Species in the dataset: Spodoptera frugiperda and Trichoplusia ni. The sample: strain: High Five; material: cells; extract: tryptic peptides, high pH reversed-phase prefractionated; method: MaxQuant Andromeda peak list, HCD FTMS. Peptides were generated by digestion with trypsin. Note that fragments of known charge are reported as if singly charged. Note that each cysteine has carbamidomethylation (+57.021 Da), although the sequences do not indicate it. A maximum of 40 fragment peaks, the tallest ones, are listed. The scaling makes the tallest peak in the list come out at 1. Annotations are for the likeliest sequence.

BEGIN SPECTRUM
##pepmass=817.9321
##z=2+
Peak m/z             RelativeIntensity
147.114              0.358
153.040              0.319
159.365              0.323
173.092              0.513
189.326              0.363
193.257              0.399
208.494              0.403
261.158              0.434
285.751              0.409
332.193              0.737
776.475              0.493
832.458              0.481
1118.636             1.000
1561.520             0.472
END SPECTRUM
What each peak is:
ion	m/z
y10	1118.636
y3	332.193
b2	173.092
y7	776.475
y2	261.158
y1	147.114
Best candidate: TAMNVNDIFLAIANK
Confidence: 90%
PTMs: none; Elemental formula: C72H119N19O22S; Theoretical neutral mass: 1633.8498 Da